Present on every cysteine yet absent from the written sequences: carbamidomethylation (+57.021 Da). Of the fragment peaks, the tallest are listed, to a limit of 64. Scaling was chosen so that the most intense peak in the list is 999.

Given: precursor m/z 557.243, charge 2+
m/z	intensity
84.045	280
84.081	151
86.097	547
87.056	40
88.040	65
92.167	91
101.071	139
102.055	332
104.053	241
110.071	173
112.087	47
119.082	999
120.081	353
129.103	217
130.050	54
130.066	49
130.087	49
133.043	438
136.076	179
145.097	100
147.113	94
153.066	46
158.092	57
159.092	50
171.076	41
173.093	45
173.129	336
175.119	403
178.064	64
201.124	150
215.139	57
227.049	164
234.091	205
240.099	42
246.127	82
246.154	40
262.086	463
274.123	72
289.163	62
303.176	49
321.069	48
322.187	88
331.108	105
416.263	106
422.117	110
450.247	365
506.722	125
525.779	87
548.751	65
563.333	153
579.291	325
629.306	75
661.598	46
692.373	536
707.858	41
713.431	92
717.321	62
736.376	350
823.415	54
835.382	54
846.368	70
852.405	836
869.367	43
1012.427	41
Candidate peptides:
  TCCLEGAFR	99%
Calculated monoisotopic mass: 1112.4743 Da
Share of listed intensity explained: 53%
Backbone bonds with an ion: 7 of 8
From protein: Voltage-dependent calcium channel gamma-3 subunit (Cacng3, Q9JJV5)
Species: Mus musculus
Residues the ladder does not order: G6-A7
Peak annotations:
mz,ion
175.119,y1
322.187,y2
450.247,y4
579.291,y5
692.373,y6
852.405,y7
1012.427,y8
506.722,y8++
262.086,b2
422.117,b3
158.092,y1-NH3
835.382,y7-NH3
234.091,a2
246.127,internal CL-CO
274.123,internal CL
321.069,internal CC
84.045,Imm-E-H2O
86.097,Imm-L/I
102.055,Imm-E
112.087,Imm-R-NH3
120.081,Imm-F
133.043,Imm-C(cam)

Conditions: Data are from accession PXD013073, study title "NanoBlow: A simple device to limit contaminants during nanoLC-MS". Taxonomy: Mus musculus. Sample conditions: material: brain tryptic digest; dose: 100 ng peptide injected. enzyme=trypsin. Measured on Q Exactive (HCD).